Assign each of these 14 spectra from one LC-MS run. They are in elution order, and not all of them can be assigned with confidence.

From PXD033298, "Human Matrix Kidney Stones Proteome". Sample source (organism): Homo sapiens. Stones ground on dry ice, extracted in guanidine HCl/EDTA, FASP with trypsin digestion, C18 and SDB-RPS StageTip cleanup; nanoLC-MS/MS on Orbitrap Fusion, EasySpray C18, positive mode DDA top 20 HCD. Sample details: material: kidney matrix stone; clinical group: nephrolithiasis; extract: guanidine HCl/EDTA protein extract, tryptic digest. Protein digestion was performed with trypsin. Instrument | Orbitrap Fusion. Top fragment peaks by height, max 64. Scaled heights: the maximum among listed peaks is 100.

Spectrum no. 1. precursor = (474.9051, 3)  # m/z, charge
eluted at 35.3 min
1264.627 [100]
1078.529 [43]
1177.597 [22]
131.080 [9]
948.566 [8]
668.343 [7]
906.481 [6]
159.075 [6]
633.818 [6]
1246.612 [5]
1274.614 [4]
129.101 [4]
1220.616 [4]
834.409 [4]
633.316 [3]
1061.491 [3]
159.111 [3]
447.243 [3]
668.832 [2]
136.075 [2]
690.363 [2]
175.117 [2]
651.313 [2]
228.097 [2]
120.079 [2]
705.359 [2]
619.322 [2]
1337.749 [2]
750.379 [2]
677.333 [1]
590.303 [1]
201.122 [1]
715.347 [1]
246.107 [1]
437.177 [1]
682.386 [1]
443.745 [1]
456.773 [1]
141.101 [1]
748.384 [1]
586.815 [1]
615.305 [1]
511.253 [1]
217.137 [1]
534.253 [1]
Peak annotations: y1 +R at 175.117, y3 +TC[+58.0055] at 437.177, y5 +TI at 651.313, y6 +V at 750.379, y7 +R at 906.481, y8++ +D at 511.253, y9 +G at 1078.529, y10 +V at 1177.597, y11 +S at 1264.627, y12++ +A at 668.343, b2 +SA at 159.075, b3 +S at 246.107, y9-NH3 at 1061.491, y11-H2O at 1246.612, b3-H2O at 228.097, a2 at 131.080, int VT at 201.122
What it could be:
1. SASVGDRVTITC[+58.0055]R (0.90)

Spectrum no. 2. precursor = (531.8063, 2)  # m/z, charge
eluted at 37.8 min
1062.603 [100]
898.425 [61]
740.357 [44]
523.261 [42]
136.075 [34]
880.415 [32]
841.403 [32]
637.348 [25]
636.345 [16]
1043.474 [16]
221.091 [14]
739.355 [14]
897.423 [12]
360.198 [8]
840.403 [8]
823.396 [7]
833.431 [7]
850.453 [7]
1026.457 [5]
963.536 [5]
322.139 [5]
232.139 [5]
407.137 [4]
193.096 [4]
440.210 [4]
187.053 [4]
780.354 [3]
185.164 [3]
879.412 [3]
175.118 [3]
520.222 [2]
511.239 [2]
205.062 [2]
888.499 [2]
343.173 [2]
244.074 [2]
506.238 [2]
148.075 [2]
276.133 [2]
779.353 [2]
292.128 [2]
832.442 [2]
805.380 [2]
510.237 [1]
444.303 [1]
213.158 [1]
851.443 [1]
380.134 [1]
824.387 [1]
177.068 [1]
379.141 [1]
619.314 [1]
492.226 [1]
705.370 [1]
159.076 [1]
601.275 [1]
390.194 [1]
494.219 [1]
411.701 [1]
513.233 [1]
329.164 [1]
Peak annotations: y1 +R at 175.118, y3 +LR at 444.303, y7 at 850.453, y8 +L at 963.536, b2 +VL at 213.158, b6 at 619.314, b8 +LR at 888.499, y5-NH3 at 705.370, y7-H2O at 832.442, y7-NH3 at 833.431, a2 at 185.164, prec at 1062.603, Y immonium at 136.075
What it could be:
1. VLGAYDLRR (0.30)

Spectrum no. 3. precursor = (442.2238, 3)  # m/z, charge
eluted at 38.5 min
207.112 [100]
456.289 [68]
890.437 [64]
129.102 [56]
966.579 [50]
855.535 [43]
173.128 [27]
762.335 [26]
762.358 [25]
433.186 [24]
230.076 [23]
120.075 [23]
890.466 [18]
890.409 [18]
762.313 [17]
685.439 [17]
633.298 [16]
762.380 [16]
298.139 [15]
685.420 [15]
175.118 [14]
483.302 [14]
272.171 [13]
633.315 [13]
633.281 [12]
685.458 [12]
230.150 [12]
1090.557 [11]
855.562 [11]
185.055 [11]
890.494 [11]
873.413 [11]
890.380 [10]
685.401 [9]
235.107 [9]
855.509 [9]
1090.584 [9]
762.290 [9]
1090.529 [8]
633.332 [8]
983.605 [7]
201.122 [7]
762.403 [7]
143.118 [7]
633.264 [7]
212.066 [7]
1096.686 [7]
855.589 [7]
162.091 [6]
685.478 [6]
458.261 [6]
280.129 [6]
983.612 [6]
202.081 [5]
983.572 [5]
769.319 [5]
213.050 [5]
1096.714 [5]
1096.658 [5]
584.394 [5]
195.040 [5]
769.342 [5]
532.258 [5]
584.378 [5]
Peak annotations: y1 +R at 175.118, y2 +P at 272.171, y3 +C[+58.0055] at 433.186, y4 +V at 532.258, y5 +T at 633.298, y6 +E at 762.335, y7 +K at 890.437, y9 +TV at 1090.557, b2 +SF at 235.107, y7-NH3 at 873.413, a2 at 207.112, int TVKE at 458.261
What it could be:
1. SFTVKETVC[+58.0055]PR (0.90)

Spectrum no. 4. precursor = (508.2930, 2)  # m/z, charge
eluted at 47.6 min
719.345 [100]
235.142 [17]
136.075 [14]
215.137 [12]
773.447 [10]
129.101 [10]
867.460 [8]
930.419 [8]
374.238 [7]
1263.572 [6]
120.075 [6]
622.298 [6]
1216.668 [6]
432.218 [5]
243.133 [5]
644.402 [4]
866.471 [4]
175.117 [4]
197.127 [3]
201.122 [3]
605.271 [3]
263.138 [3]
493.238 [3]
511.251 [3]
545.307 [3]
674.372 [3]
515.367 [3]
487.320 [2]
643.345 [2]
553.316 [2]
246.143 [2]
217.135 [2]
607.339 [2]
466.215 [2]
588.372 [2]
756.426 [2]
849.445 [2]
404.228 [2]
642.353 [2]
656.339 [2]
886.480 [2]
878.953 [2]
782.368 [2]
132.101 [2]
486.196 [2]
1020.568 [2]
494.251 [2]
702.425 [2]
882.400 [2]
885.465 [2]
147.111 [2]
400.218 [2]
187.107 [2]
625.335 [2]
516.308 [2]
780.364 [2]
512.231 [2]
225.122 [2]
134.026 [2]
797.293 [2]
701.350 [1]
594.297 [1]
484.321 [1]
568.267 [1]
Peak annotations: y1 +I at 132.101, y2 +N at 246.143, y3 +K at 374.238, y4 +I at 487.320, y5 +T at 588.372, y6 +N at 702.425, y7 +A at 773.447, b2 +EL at 243.133, b6 at 642.353, y7-NH3 at 756.426, b2-H2O at 225.122, b5-H2O at 511.251, b5-NH3 at 512.231, b8-H2O at 866.471, b8-NH3 at 867.460, a2 at 215.137, int LANT at 400.218
What it could be:
1. ELANTIKNI (0.99)

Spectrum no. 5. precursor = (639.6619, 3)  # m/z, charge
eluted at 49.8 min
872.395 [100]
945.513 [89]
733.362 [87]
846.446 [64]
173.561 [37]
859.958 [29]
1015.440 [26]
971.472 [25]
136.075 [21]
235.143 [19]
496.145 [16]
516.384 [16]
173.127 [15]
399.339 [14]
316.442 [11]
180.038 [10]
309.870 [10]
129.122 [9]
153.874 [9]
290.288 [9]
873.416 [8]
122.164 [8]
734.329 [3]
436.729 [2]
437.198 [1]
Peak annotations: y6 at 733.362, y7 +I at 846.446, y8 +V at 945.513, b7 at 872.395
What it could be:
1. KM[+15.9949]QPDQQVVINC[+58.0055]AIVR as its M+1 isotope (0.90)

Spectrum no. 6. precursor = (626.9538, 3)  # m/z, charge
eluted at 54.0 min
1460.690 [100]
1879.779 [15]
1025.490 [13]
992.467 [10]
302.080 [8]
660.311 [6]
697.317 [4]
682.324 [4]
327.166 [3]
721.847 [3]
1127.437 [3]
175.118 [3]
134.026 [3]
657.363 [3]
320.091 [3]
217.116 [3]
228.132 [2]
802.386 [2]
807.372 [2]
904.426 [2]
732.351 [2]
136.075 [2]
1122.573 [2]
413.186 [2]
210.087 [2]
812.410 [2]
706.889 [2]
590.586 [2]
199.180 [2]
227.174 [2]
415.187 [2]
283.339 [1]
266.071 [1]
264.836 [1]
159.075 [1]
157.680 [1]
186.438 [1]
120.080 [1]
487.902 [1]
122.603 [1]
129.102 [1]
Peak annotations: y1 +R at 175.118, y5 at 660.311, y6 +F at 807.372, y8 +GQ at 992.467, y12++ at 682.324, y13 +P at 1460.690, b2 +AS at 159.075, b3 +C[+58.0055] at 320.091, y13-H2O++ at 721.847, b3-H2O at 302.080, int NL at 228.132, F immonium at 120.080
What it could be:
1. ASC[+58.0055]VPGADKGQFPNLC[+58.0055]R (0.90)

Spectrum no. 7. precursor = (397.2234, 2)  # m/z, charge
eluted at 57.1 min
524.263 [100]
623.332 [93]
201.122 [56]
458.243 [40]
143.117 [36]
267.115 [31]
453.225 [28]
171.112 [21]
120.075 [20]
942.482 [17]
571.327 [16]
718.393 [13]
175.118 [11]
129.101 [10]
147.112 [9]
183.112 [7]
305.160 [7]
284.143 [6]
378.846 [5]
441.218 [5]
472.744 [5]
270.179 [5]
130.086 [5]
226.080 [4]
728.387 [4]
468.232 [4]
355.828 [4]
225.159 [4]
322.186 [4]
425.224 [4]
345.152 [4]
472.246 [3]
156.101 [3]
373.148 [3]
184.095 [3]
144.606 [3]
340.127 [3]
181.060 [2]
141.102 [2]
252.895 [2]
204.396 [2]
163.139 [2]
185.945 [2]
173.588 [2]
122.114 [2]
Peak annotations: y1 +R at 175.118, y2 +F at 322.186, y3 +M at 453.225, y4 +A at 524.263, y5 +V at 623.332, b2 +GL at 171.112, b3 +V at 270.179, y2-NH3 at 305.160, a2 at 143.117
What it could be:
1. GLVAMFR (0.99)

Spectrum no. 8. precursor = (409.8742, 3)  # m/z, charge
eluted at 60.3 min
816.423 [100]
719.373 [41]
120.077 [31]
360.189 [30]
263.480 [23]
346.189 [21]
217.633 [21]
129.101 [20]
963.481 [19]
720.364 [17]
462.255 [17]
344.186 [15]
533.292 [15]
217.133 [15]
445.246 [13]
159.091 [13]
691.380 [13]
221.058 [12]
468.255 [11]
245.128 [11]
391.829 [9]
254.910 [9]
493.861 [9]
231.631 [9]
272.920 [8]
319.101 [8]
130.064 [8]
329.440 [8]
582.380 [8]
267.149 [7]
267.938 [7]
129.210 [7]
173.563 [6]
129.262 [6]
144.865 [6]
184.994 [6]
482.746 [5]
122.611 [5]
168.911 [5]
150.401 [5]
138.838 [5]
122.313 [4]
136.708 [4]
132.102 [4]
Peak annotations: b4 at 462.255, b4++ at 231.631, b5 +A at 533.292, b5++ at 267.149, b6 +W at 719.373, b6++ at 360.189, b7 +P at 816.423, y4-CH4SO at 445.246, a6 at 691.380, int PF-CO at 217.133, int PF at 245.128, W immonium at 159.091
What it could be:
1. ARPHAWPFM[Oxidation]V (0.95)

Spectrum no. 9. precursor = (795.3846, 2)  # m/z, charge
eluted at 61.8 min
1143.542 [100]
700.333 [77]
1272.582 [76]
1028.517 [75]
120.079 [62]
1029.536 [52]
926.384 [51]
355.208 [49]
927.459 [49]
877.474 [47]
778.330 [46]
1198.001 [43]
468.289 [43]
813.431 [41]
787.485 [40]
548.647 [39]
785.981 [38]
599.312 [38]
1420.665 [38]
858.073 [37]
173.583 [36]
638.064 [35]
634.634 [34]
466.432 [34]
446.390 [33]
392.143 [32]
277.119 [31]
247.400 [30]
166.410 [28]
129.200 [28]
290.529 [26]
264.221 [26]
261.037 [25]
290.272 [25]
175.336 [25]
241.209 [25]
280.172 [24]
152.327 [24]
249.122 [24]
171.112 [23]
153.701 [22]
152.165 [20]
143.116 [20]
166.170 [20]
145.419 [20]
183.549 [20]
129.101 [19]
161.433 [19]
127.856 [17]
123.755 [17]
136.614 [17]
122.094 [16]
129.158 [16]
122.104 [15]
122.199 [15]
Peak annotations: y3 +HAK at 355.208, y4 +I at 468.289, y6 +C[+58.0055]A at 700.333, y7 +L at 813.431, y8 +N at 927.459, y9 +T at 1028.517, y10 +D at 1143.542, y11 +E at 1272.582, b2 +GL at 171.112, y1-H2O at 129.101, a2 at 143.116, int FED at 392.143, F immonium at 120.079
What it could be:
1. GLFEDTNLC[+58.0055]AIHAK (0.90)

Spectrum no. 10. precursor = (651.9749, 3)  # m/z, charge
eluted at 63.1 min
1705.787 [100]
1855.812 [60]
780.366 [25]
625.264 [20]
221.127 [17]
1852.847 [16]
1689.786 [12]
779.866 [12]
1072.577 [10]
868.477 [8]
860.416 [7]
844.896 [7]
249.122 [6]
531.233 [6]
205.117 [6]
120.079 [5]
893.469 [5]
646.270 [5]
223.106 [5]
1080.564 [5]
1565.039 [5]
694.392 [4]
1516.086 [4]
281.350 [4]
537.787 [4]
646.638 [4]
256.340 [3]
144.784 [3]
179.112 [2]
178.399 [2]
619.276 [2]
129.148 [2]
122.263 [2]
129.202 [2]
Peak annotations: y6 at 780.366, y12++ at 779.866, y13 +F at 1705.787, y14 +F at 1852.847, b2 +TF at 249.122, b8++ at 531.233, y13-NH3++ at 844.896, a2 at 221.127, F immonium at 120.079
What it could be:
1. TFFC[+58.0055]RPHNIC[+58.0055]TFVPR (0.65)

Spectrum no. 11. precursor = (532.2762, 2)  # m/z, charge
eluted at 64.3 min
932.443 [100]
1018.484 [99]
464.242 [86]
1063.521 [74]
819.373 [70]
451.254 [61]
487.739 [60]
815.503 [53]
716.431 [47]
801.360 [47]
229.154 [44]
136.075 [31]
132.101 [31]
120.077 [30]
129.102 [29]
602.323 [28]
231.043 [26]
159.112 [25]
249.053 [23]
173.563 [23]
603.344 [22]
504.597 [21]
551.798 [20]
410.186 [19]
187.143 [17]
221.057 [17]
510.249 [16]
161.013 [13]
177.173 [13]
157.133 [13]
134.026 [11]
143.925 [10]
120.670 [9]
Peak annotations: y1 +L at 132.101, y5 at 603.344, y6 +I at 716.431, y7 +V at 815.503, b2 +C[+58.0055]S at 249.053, b7 at 819.373, b7++ at 410.186, b8 +L at 932.443, b2-H2O at 231.043, b7-H2O at 801.360, a1 at 134.026, a2 at 221.057
What it could be:
1. C[+58.0055]SVIRDSLL (0.90)

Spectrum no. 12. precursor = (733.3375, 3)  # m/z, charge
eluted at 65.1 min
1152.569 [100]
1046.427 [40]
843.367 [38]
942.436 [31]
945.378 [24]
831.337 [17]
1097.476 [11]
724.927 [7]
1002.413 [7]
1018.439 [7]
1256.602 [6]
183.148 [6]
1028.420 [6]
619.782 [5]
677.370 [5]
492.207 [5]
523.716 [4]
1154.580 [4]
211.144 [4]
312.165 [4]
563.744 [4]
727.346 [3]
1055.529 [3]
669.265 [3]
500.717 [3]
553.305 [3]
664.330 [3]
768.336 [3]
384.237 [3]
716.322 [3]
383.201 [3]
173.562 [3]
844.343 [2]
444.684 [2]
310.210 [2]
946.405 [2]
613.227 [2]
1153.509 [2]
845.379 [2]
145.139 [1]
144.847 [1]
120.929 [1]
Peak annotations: y3 +HGV at 312.165, y4 +A at 383.201, y6 +GL at 553.305, y8 +C[+58.0055]E at 843.367, y9 +V at 942.436, y10 +L at 1055.529, y11 +P at 1152.569, b4 at 384.237, b7 +C[+58.0055]NG at 716.322, b8 +D at 831.337, b9++ +G at 444.684, b10 +G at 945.378, b11 +T at 1046.427, b11++ at 523.716, y7-H2O at 664.330, b11-H2O at 1028.420, b13-H2O++ at 619.782, a11 at 1018.439, prec-H2O+++ at 727.346, int PL-CO at 183.148, int PL at 211.144, int PLV at 310.210
What it could be:
1. RGGIC[+58.0055]NGDGGTPLVC[+58.0055]EGLAHGV (0.90)

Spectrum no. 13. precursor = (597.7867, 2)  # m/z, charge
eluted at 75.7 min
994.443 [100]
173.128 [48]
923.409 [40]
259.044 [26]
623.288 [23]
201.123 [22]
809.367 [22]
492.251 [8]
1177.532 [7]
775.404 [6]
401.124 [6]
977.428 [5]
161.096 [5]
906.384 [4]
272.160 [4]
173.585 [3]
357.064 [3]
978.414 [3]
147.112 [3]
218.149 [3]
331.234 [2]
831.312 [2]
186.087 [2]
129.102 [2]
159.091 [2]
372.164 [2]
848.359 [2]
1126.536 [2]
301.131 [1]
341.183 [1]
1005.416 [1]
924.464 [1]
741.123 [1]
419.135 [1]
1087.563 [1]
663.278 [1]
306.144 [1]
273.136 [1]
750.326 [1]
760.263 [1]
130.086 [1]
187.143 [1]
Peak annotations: y1 +K at 147.112, y2 +A at 218.149, y3 +L at 331.234, y4 +C[+58.0055] at 492.251, y5 +M at 623.288, y6 +W at 809.367, y7 +N at 923.409, y8 +A at 994.443, b2 +SL at 201.123, b3 +A at 272.160, b8 at 977.428, y1-H2O at 129.102, y1-NH3 at 130.086, y7-NH3 at 906.384, a2 at 173.128, int AN at 186.087, int NW-CO at 273.136, int NW at 301.131, int ANW at 372.164, W immonium at 159.091
What it could be:
1. SLANWMC[+58.0055]LAK (0.90)

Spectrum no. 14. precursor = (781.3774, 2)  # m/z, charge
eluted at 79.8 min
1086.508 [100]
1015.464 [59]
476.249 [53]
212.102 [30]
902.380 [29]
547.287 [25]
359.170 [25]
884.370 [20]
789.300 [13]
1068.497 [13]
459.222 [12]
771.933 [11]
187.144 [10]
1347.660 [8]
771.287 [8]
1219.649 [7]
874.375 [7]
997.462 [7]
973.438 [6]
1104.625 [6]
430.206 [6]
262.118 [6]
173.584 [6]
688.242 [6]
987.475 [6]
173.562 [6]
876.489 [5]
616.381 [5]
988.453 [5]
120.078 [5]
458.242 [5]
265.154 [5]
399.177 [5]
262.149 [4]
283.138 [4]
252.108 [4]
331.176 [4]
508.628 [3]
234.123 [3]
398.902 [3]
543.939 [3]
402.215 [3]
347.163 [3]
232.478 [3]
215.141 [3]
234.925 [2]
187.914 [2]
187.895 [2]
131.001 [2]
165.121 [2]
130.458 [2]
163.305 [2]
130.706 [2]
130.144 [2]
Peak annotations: y2 +FV at 265.154, y4 +PN at 476.249, y5 +A at 547.287, b3 +GGH at 252.108, b4 +F at 399.177, b7 +C[+58.0055]GA at 688.242, b8 +T at 789.300, b9 +L at 902.380, b10 +I at 1015.464, b11 +A at 1086.508, y4-H2O at 458.242, y4-NH3 at 459.222, b8-H2O at 771.287, b9-H2O at 884.370, b10-H2O at 997.462, b11-H2O at 1068.497, a10 at 987.475, int TL-CO at 187.144, int PN at 212.102, int TL at 215.141, int NF-CO at 234.123, int NF at 262.118, int APN at 283.138, int PNF at 359.170, int APNF at 430.206, F immonium at 120.078
What it could be:
1. GGHFC[+58.0055]GATLIAPNFV (0.90)